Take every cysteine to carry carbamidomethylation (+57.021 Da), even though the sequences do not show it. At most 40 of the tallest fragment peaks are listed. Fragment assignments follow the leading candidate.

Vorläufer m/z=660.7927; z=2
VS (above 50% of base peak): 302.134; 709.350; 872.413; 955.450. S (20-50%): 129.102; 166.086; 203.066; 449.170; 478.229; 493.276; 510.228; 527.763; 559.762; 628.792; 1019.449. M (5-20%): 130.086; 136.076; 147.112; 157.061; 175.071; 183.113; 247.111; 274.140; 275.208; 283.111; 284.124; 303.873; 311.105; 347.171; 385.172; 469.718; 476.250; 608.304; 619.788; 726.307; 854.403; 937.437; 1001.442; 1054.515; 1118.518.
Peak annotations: 147.112 (y1 +K), 275.208 (y2 +K), 493.276 (y3 +W[Dioxidation]), 608.304 (y4 +D), 709.350 (y5 +T), 872.413 (y6 +Y), 1019.449 (y7 +M[Oxidation]), 510.228 (y7^2), 1118.518 (y8 +V), 559.762 (y8^2), 203.066 (b2 +SD), 302.134 (b3 +V), 449.170 (b4 +M[Oxidation]), 129.102 (y1-H2O), 130.086 (y1-NH3), 476.250 (y3-NH3), 854.403 (y6-H2O), 955.450 (y7-CH4SO), 1001.442 (y7-H2O), 478.229 (y7-CH4SO^2), 1054.515 (y8-CH4SO), 527.763 (y8-CH4SO^2), 284.124 (b3-H2O), 385.172 (b4-CH4SO), 175.071 (a2), 274.140 (a3), 628.792 (p-CH4SO^2), 247.111 (int(VM[Oxidation])), 283.111 (int(M[Oxidation]Y-CO)), 311.105 (int(M[Oxidation]Y)), 347.171 (int(W[Dioxidation]K)), 136.076 (imm. Y)
Candidates, best first:
* SDVM[Oxidation]YTDW[Dioxidation]KK (good)
Modifications: oxidation on M4 and dioxidation on W8 | Molecular formula: C57H85N13O21S | Monoisotopic mass: 1319.5704 Da | Intensity explained: 91% | Bonds covered: 8 of 9 | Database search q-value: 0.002 | Protein match: Alpha-1-acid glycoprotein 2 (ORM2, P19652) | Position in protein: 171-180 | Organism: Homo sapiens | Residues whose order the peaks leave open: S1-D2

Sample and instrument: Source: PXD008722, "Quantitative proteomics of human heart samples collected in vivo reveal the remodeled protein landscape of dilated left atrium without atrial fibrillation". Species sampled: Homo sapiens. Tissue homogenized, TCA precipitated, reduced/alkylated, Lys-C/trypsin in-solution digest, C18 SepPak desalting, high-pH reversed-phase prefractionation into 12 fractions; nano-LC C18 1 h gradient, Q Exactive HF, positive ESI, data-dependent Top12 HCD. The sample: material: right atrium biopsy; clinical group: mitral valve regurgitation; fraction: 5. The digest was prepared with trypsin. Note that fragmentation was by HCD.